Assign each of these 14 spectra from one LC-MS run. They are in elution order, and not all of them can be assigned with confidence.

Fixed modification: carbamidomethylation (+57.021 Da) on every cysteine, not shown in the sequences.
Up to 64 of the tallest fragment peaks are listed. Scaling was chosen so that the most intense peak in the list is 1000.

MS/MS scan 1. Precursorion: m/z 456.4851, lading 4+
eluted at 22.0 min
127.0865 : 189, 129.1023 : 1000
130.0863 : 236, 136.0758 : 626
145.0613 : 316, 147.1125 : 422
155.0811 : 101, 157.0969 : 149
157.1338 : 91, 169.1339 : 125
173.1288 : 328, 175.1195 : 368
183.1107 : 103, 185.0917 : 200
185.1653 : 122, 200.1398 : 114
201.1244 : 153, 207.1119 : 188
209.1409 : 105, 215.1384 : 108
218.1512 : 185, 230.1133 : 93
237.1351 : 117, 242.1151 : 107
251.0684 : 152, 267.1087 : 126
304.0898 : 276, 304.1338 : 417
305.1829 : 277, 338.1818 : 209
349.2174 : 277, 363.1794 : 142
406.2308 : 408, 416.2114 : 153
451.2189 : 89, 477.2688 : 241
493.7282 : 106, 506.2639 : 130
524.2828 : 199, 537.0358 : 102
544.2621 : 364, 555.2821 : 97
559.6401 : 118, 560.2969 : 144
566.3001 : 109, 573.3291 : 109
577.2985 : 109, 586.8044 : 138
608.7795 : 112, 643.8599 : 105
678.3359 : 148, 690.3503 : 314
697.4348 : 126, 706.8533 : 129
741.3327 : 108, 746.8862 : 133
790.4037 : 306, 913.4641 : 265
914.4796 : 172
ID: SGPSLTEHVHADLATSAK picked at isotope +2 (0.99)
Molecular formula: C77H125N23O28
Peak assignments: 129.1023 y1-H2O | 147.1125 y1 | 406.2308 y4 | 145.0613 b2 | 690.3503 y13^2 | 790.4037 y15^2 | 305.1829 y3 | 913.4641 y9 | 477.2688 y5 | 130.0863 y1-NH3 | 338.1818 y10^3 | 218.1512 y2 | 201.1244 y2-NH3 | 746.8862 y14^2 | 200.1398 y2-H2O | 573.3291 y6-NH3 | 566.3001 y11-H2O^2 | 242.1151 b3

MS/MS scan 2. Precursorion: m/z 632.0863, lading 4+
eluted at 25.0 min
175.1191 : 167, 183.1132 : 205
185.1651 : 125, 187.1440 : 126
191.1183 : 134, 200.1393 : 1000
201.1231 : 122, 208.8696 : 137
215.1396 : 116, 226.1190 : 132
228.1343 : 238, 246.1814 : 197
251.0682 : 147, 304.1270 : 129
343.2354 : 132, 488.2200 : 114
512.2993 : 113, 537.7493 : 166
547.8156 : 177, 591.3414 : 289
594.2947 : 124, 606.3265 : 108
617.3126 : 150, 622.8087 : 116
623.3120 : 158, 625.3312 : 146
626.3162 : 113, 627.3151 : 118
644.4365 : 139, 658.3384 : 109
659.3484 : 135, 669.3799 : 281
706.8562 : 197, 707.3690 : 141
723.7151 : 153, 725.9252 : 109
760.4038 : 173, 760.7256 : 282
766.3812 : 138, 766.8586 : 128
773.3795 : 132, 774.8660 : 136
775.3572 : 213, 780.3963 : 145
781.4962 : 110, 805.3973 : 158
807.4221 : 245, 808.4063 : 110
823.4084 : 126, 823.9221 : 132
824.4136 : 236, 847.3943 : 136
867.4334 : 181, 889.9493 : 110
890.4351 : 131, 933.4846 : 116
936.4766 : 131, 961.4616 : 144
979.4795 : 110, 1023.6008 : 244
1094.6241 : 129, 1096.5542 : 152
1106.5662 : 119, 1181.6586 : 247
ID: NLQSEHHEVLGVSAGGQHTALLVK picked at isotope +1 (0.99)
Molecular formula: C109H178N34O35
Peak assignments: 200.1393 a2 | 591.3414 y12^2 | 669.3799 y14^2 | 1181.6586 y12 | 1023.6008 y10 | 228.1343 b2 | 246.1814 y2 | 706.8562 b13-H2O^2 | 547.8156 y11^2 | 760.4038 b22^3 | 537.7493 b9^2 | 623.3120 b11^2 M+1 | 723.7151 y21^3 | 644.4365 y6 | 1094.6241 y11 | 594.2947 b10^2 | 622.8087 b11^2 | 488.2200 b8^2 | 512.2993 y10^2 | 781.4962 y7 | 808.4063 b16^2 | 725.9252 y15^2

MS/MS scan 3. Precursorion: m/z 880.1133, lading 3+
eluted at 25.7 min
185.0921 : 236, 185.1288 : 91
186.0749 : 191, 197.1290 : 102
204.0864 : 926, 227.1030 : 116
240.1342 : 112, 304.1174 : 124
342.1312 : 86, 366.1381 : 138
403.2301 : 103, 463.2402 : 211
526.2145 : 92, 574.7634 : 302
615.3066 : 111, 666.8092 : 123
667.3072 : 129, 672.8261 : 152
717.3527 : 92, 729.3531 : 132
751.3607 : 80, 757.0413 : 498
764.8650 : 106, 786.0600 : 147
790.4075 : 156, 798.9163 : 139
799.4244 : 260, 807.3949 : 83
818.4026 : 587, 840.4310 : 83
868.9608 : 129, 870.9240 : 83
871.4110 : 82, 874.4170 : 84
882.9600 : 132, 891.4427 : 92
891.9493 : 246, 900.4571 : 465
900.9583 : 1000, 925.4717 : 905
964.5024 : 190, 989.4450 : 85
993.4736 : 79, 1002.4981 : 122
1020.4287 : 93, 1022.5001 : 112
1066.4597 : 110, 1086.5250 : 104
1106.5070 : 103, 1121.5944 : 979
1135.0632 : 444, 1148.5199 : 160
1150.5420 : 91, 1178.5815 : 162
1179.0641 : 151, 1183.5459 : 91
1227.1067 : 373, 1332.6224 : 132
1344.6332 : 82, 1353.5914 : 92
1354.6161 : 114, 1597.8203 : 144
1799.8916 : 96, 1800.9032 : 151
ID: ALPSPEDYGKDNTKPVPVNPDVER picked at isotope +1 (0.99)
Molecular formula: C115H181N31O40
Peak assignments: 1121.5944 y10 | 925.4717 y8 | 818.4026 y22^3 | 1135.0632 y20^2 | 1227.1067 y22^2 | 463.2402 y8^2 | 964.5024 y17^2 | 1178.5815 y21^2 | 790.4075 y14^2 | 882.9600 y16^2 | 729.3531 y6 | 615.3066 y5 | 1086.5250 y19^2 | 403.2301 y3 | 526.2145 int. PSPED | 185.1288 b2 | 342.1312 int. PED | 807.3949 b15^2

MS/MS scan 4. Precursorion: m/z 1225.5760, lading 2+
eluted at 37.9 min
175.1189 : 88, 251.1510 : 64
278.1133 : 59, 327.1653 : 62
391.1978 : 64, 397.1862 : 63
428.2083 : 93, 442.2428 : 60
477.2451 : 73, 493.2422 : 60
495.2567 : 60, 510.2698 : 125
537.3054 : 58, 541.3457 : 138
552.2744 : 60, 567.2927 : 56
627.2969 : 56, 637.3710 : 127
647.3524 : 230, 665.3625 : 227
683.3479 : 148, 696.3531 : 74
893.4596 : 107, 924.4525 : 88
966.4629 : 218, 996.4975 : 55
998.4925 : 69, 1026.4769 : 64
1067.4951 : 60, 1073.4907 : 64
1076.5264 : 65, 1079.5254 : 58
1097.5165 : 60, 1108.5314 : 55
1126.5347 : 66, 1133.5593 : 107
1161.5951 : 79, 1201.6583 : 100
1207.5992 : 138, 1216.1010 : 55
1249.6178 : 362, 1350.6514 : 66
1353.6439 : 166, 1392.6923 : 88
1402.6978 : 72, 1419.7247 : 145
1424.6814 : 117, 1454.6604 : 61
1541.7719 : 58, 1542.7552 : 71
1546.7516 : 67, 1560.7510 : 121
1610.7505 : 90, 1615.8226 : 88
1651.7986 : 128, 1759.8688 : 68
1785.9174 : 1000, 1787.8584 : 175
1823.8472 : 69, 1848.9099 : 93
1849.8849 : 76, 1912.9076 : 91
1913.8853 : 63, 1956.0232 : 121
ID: LGYGFGGM(ox)GGLAGYHGVGGVTGTSVY (0.90)
Molecular formula: C110H160N28O34S; Cleavage: one end was not made by the enzyme
Peak assignments: 1353.6439 y14 | 1651.7986 y18 | 1424.6814 y15 | 1133.5593 y12 | 1912.9076 y21 | 1610.7505 b17 | 1823.8472 b20 | 1546.7516 b17-CH4SO | 391.1978 b4 | 1026.4769 b11 | 1454.6604 b15 | 1097.5165 b12 | 627.2969 y6 | 996.4975 y11

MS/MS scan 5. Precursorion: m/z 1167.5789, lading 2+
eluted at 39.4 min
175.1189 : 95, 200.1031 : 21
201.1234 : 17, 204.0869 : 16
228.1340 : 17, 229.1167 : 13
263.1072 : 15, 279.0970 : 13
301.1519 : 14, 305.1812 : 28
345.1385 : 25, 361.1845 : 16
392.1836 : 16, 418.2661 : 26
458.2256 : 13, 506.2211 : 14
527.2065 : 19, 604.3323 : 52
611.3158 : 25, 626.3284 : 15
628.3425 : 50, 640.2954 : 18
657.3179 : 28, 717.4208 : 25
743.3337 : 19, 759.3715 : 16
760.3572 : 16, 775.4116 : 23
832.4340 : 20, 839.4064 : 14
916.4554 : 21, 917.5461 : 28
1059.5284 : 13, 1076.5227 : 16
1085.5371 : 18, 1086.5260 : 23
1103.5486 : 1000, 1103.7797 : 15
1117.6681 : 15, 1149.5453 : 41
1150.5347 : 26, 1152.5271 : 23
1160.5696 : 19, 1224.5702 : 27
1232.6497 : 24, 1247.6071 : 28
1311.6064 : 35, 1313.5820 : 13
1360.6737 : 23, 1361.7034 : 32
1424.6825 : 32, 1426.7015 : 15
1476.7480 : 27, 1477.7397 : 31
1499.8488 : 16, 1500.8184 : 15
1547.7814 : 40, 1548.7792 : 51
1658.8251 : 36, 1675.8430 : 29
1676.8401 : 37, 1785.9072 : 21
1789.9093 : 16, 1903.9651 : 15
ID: AQTENIQADDESLSLLGEIGTK picked at isotope +2 (0.70); else AQTENIQ(deam)ADDESLSLLGEIGTK picked at isotope +1 (0.30)
The 1 Da shift has two readings: isotope or deamidation.
Peak assignments for the leading candidate: 604.3323 y6 | 1548.7792 y15 M+1 | 1547.7814 y15 | 1676.8401 y16 M+1 | 1658.8251 y16-NH3 | 1361.7034 y13 | 1477.7397 y14 M+1 | 1675.8430 y16 | 657.3179 b6 | 917.5461 y9 | 305.1812 y3 | 1476.7480 y14 | 418.2661 y4 | 717.4208 y7 | 200.1031 b2 | 527.2065 b5-NH3 | 640.2954 b6-NH3 | 301.1519 b3

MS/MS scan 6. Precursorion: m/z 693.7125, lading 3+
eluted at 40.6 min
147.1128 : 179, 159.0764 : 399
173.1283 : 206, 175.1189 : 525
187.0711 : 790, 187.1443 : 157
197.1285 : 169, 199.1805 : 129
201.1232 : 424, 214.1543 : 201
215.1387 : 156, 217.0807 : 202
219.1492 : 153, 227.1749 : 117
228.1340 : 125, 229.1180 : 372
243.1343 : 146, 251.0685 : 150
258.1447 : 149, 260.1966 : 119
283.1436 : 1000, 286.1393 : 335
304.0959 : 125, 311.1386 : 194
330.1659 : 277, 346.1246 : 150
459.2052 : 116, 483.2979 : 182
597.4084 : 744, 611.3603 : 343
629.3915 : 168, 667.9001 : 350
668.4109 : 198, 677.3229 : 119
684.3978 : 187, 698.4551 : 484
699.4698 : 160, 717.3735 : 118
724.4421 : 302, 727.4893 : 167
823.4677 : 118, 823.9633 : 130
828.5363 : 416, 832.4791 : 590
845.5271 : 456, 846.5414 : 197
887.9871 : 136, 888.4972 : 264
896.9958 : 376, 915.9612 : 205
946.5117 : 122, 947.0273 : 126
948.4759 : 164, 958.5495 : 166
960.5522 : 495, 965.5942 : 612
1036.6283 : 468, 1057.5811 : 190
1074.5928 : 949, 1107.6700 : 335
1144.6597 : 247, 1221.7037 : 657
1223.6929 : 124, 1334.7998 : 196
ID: GEVESELINAAHTNVLLLR picked at isotope +1 (0.99)
Molecular formula: C90H152N26O30
Peak assignments: 187.0711 b2 | 1221.7037 y11 | 965.5942 y8 | 832.4791 y15^2 | 175.1189 y1 | 1036.6283 y9 | 201.1232 int. EV-CO | 828.5363 y7 | 159.0764 a2 | 896.9958 y16^2 | 229.1180 int. EV | 667.9001 y12^2 | 611.3603 y11^2 | 1107.6700 y10 | 286.1393 b3 | 724.4421 y13^2 | 330.1659 int. SEL | 888.4972 y16-NH3^2 | 217.0807 int. ES | 1334.7998 y12 | 483.2979 y8^2 | 727.4893 y6 | 215.1387 int. EL-CO | 346.1246 int. ESE | 258.1447 a3 | 243.1343 int. EL | 887.9871 y16-H2O^2 | 823.9633 y15-NH3^2 | 199.1805 int. LI-CO | 228.1340 int. IN | 823.4677 y15-H2O^2 | 227.1749 int. LI

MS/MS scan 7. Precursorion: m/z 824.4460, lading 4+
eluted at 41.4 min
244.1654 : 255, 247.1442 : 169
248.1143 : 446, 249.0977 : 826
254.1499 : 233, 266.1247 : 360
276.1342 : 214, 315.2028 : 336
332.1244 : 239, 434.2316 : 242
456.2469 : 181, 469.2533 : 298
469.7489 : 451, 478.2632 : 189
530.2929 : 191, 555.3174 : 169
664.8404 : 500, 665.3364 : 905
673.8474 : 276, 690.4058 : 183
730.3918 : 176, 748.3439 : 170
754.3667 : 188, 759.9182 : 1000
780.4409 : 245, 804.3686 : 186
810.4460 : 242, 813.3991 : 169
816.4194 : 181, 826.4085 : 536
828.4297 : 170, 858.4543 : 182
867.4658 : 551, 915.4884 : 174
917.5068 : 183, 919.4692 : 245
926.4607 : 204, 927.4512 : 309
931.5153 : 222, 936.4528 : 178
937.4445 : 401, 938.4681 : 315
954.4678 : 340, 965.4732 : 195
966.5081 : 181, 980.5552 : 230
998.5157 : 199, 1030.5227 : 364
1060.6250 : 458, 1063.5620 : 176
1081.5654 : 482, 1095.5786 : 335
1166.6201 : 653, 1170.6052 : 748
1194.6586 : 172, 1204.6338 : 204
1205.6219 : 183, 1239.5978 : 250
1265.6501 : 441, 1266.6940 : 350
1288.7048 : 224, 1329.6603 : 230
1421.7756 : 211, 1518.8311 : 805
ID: QHPAISHLALYDIVNTPGVVADISHINTPAK picked at isotope +3 (0.98)
Molecular formula: C148H235N41O44
Peak assignments: 759.9182 y15^2 | 665.3364 b12-NH3^2 | 249.0977 b2-NH3 | 1518.8311 y15 | 1166.6201 y11 | 867.4658 y8 | 664.8404 b12-H2O^2 | 469.7489 b9-NH3^2 | 248.1143 b2-H2O | 266.1247 b2 | 315.2028 y3 | 1095.5786 y10 | 469.2533 b9-H2O^2 | 673.8474 b12^2 | 780.4409 y7 | 434.2316 y8^2 | 810.4460 y16^2 | 254.1499 int. PGV | 980.5552 y9 | 1329.6603 b12-NH3 | 1421.7756 y14 | 1204.6338 y23^2 | 530.2929 y5 | 478.2632 b9^2 | 754.3667 b7-NH3 | 858.4543 y17-H2O^2 | 1063.5620 b20^2 | 730.3918 b13^2 | 828.4297 b15-NH3^2

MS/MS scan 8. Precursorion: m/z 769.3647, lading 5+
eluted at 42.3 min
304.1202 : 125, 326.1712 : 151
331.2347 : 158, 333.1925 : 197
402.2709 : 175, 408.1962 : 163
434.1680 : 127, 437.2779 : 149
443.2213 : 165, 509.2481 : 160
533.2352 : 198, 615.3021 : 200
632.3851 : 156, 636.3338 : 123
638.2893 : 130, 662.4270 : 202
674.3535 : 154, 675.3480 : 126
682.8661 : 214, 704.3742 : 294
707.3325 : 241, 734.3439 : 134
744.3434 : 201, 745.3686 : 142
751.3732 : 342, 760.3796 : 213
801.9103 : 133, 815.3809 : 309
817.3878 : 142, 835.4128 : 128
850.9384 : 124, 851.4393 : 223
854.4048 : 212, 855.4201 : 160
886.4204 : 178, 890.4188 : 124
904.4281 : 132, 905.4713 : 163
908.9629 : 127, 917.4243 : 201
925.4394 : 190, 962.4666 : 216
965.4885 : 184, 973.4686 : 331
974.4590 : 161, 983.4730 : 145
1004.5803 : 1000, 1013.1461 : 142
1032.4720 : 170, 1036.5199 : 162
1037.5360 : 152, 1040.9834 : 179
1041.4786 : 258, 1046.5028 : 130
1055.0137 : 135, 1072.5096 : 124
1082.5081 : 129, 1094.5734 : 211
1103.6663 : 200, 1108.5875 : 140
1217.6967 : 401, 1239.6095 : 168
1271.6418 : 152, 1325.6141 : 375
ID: ELTYAEVETDEQLRELEHQVQEAQSAAETAHMR picked at isotope +1 (0.55)
Peak assignments: 973.4686 y9 | 815.3809 y7 | 707.3325 b6 | 917.4243 b8-H2O | 744.3434 y6 | 615.3021 y5 | 886.4204 y8 | 443.2213 y3 | 408.1962 y7^2 | 326.1712 b3-H2O

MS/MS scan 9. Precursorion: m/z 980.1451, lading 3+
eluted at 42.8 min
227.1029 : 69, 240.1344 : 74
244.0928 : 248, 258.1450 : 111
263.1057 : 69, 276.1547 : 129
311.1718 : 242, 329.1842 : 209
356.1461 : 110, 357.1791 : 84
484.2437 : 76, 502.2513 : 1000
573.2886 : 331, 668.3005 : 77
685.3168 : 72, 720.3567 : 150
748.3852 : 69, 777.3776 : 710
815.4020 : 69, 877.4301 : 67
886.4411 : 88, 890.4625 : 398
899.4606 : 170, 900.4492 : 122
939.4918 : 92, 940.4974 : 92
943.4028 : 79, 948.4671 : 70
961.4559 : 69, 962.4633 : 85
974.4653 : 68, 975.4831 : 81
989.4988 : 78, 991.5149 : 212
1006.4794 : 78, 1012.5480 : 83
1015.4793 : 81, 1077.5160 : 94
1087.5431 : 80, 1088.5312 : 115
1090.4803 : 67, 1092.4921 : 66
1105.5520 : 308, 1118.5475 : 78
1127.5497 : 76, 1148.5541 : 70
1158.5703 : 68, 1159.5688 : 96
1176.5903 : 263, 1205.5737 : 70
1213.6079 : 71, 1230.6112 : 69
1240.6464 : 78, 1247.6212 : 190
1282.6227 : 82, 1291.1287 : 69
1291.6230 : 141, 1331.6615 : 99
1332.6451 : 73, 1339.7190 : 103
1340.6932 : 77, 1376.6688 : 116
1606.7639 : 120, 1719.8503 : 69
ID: ADGINDVEEFKITEEAANTLGFAPEEK picked at isotope +1 (0.99)
Molecular formula: C128H197N31O48
Peak assignments: 502.2513 y4 | 777.3776 y7 | 890.4625 y8 | 573.2886 y5 | 1105.5520 y10 | 1176.5903 y11 | 244.0928 b3 | 991.5149 y9 | 329.1842 a4 | 1247.6212 y12 | 720.3567 y6 | 1291.6230 y23^2 M+1 | 276.1547 y2 | 1606.7639 y15 | 1376.6688 y13 | 1088.5312 y10-NH3 | 258.1450 y2-H2O | 356.1461 int. PEE | 1331.6615 b12 | 1159.5688 y11-NH3 | 357.1791 b4 | 1015.4793 b19-H2O^2 | 1087.5431 y10-H2O | 943.4028 b9 | 989.4988 y18-NH3^2 | 1118.5475 y20-NH3^2 | 484.2437 y4-H2O | 685.3168 b7 | 227.1029 int. PE | 1291.1287 y23^2 | 1719.8503 y16 | 1230.6112 y12-NH3 | 1158.5703 y11-H2O | 1090.4803 b10

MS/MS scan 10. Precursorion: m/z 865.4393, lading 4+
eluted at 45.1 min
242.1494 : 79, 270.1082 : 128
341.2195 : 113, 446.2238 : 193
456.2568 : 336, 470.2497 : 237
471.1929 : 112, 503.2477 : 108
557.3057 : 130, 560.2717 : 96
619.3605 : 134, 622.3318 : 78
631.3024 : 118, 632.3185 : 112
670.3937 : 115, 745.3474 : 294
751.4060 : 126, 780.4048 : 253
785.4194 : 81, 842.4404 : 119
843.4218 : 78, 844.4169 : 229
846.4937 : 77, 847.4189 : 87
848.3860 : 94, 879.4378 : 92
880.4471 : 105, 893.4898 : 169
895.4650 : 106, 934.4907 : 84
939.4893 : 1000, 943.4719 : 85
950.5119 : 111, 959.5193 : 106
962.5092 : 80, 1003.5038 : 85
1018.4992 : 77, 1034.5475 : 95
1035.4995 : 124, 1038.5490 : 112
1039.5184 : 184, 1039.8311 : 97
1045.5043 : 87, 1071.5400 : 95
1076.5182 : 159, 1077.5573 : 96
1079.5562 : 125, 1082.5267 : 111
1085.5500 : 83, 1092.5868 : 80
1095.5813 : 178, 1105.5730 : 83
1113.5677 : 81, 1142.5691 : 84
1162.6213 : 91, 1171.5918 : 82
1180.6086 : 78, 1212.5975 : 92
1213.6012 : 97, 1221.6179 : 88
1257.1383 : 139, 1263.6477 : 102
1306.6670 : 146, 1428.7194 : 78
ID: VLQSEFDPEKEMVEEIRPLATAVVNANPDSK picked at isotope +3 (0.90)
Molecular formula: C150H243N39O52S
Peak assignments: 745.3474 y7 | 844.4169 y8 | 446.2238 y4 | 1306.6670 b23^2 | 1257.1383 b22^2 | 631.3024 y6 | 341.2195 b3 | 560.2717 y5 | 1077.5573 y20^2 | 1212.5975 b21-H2O^2 | 1221.6179 b21^2 | 1045.5043 b9 | 943.4719 y9 | 962.5092 y18^2

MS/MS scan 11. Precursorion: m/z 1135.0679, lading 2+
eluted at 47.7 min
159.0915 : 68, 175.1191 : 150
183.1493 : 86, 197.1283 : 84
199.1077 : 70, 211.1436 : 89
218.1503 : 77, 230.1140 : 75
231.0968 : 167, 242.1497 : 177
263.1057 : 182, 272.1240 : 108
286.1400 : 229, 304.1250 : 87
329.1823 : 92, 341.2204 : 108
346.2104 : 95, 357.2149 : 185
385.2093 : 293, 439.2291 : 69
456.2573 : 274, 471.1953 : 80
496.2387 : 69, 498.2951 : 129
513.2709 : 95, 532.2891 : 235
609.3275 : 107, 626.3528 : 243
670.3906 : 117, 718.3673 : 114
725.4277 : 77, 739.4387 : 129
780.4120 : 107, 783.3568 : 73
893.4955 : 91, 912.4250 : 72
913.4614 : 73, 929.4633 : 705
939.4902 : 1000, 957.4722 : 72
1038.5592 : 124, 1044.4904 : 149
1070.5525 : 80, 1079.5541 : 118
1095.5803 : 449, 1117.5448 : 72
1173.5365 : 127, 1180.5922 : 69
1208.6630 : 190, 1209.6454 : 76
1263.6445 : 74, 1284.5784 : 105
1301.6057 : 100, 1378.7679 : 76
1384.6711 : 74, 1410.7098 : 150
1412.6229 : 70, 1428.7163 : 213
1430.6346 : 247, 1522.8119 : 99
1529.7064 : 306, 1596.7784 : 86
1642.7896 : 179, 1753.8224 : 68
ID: IGDVLQIVEQEDPNWWQAK picked at isotope +1 (0.99)
Molecular formula: C103H154N26O32
Peak assignments: 929.4633 y7 | 1529.7064 y12 | 385.2093 b4 | 1430.6346 y11 | 626.3528 b6 | 532.2891 y4 | 286.1400 b3 | 357.2149 a4 | 1642.7896 y13 | 242.1497 int. LQ | 1044.4904 y8 | 739.4387 b7 | 498.2951 b5 | 1173.5365 y9 | 718.3673 y5 | 341.2204 int. VLQ | 272.1240 int. GDV | 609.3275 b6-NH3 | 1284.5784 y10-NH3 | 1301.6057 y10 | 346.2104 y3 | 329.1823 y3-NH3 | 218.1503 y2 | 783.3568 int. PNWWQA | 1412.6229 y11-H2O | 159.0915 Imm-W | 1753.8224 y14-NH3

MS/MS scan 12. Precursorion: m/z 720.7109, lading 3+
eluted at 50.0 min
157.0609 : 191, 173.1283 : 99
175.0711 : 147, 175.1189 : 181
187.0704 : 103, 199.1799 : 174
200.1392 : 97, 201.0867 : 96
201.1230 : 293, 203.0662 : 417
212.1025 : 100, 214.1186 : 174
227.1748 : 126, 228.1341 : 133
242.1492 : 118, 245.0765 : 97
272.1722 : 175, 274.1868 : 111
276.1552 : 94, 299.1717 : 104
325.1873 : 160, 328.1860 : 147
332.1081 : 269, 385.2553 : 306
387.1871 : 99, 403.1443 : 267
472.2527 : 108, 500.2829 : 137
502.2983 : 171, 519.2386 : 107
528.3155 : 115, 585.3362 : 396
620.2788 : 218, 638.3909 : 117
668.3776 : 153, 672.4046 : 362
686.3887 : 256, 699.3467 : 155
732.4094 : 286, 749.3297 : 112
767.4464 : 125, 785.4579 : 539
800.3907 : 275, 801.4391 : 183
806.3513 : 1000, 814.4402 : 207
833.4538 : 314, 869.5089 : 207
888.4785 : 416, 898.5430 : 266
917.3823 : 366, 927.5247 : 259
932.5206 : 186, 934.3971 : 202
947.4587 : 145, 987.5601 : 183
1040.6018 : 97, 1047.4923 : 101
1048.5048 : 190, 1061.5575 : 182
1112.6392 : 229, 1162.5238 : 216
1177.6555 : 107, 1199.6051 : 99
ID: FPNITIVIVDLQGETNEEK picked at isotope +1 (0.99)
Molecular formula: C96H155N23O33
Peak assignments: 806.3513 y7 | 785.4579 b7 | 917.3823 y8-NH3 | 898.5430 b8 | 686.3887 b6 | 1112.6392 b10 | 620.2788 y5 | 1162.5238 y10 | 934.3971 y8 | 1048.5048 y9 M+1 | 325.1873 int. PNI | 668.3776 b6-H2O | 328.1860 int. IVD | 767.4464 b7-H2O | 749.3297 y6 | 472.2527 b4 | 519.2386 y4 | 299.1717 int. LQG | 1047.4923 y9 | 387.1871 y3-H2O | 276.1552 y2

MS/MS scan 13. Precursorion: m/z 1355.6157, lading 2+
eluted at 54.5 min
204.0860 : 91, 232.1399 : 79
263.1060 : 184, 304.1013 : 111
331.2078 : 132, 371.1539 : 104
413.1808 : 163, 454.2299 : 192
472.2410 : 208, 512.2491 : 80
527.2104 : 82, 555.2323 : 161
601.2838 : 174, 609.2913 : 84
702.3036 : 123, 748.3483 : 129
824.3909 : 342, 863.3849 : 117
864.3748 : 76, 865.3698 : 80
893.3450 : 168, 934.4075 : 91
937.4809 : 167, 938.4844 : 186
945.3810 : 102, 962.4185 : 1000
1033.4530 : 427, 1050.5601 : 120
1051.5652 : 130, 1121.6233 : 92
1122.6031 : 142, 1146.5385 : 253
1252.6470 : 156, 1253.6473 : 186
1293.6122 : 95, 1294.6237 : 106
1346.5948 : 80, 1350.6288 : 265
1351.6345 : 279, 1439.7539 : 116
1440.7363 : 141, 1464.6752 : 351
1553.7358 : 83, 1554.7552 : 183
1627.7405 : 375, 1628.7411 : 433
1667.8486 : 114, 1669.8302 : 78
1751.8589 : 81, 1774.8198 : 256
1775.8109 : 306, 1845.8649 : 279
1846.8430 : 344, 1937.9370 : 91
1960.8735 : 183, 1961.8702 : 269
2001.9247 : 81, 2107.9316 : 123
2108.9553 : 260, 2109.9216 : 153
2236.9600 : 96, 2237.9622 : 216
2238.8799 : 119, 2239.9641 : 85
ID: DDKLEFDAFYNGFLAPYFGCYR picked at isotope +2 (0.99)
Molecular formula: C128H170N28O36S
Peak assignments: 962.4185 y7 | 1628.7411 y13 M+1 | 1033.4530 y8 | 1627.7405 y13 | 1464.6752 y12 | 1775.8109 y14 M+1 | 1351.6345 y11 M+1 | 1845.8649 y15 | 1961.8702 y16 M+1 | 1350.6288 y11 | 1774.8198 y14 | 1146.5385 y9 | 2237.9622 y18 M+1 | 472.2410 b4 | 454.2299 b4-H2O | 1960.8735 y16 | 601.2838 b5 | 555.2323 y4 | 748.3483 b6 | 702.3036 y5 | 2107.9316 y17 | 863.3849 b7 | 1294.6237 y10 M+1 | 945.3810 y7-NH3 | 2236.9600 y18 | 1293.6122 y10 | 934.4075 b8 | 865.3698 y6

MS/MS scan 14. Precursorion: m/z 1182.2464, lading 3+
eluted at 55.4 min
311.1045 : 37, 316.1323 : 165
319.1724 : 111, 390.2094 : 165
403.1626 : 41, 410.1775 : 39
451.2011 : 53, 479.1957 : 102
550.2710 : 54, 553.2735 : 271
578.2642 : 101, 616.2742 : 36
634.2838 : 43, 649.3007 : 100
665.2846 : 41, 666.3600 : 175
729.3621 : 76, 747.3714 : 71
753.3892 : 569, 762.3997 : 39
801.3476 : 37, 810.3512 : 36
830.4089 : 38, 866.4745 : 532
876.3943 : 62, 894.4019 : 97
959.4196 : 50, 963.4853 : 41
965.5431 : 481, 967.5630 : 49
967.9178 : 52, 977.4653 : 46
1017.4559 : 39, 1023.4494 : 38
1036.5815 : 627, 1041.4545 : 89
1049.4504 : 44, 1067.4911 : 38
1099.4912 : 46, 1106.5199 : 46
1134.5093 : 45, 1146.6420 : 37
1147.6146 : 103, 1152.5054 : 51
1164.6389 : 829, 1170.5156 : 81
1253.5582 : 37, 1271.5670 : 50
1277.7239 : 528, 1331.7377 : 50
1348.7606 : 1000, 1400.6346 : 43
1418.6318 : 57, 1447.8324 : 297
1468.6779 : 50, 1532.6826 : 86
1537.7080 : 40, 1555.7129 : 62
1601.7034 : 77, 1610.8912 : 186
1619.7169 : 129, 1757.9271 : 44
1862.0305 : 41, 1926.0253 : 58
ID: EKM(diox)TQIMFETFNSPAM(ox)YVAIQAVLSLYASGR (0.80); else EKMTQIM(diox)FETFNSPAM(ox)YVAIQAVLSLYASGR (0.10)
These differ only in where the modification sits.
Peak assignments for the leading candidate: 1348.7606 y13 | 1164.6389 y11 | 1036.5815 y10 | 753.3892 y7 | 866.4745 y8 | 1277.7239 y12 | 965.5431 y9 | 1447.8324 y14 | 553.2735 y5 | 1610.8912 y15 | 666.3600 y6 | 390.2094 y4 | 316.1323 int. PAM(ox) | 1619.7169 b13 | 319.1724 y3 | 1147.6146 y11-NH3 | 479.1957 int. PAM(ox)Y | 578.2642 int. PAM(ox)YV | 649.3007 int. PAM(ox)YVA | 894.4019 b7 | 1532.6826 b12 | 1170.5156 b9 | 1601.7034 b13-H2O | 876.3943 b7-H2O | 1926.0253 y18 | 1418.6318 b11 | 967.9178 b16^2 | 1152.5054 b9-H2O | 1331.7377 y13-NH3 | 1271.5670 b10 | 959.4196 b16-NH3^2 | 1134.5093 b19^2 | 1049.4504 b17^2 | 1757.9271 y16 | 1400.6346 b11-H2O | 1862.0305 y18-CH4SO | 403.1626 b3-H2O | 410.1775 int. M(ox)YV | 801.3476 b13-H2O^2 | 1253.5582 b10-H2O | 311.1045 int. M(ox)Y | 1146.6420 y11-H2O | 810.3512 b13^2

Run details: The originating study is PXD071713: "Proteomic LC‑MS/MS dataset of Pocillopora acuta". Organism of origin: Pocillopora acuta. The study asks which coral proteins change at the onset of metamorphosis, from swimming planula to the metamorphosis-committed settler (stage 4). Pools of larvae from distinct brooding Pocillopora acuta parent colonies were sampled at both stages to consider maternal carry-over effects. Pools of 10 larvae extracted with TFA and neutralised with Tris, reduced (TCEP), alkylated (chloroacetamide), trypsin-digested and C18-desalted. NanoLC on CSH C18 with a 45 min gradient, Q Exactive HF, positive ESI, Top20 DDA. Conditions of this sample: material: whole larvae (pool of 10); time: stage 4 settler. Peptides were produced with trypsin as the protease. Which instrument and fragmentation? Q Exactive HF and HCD.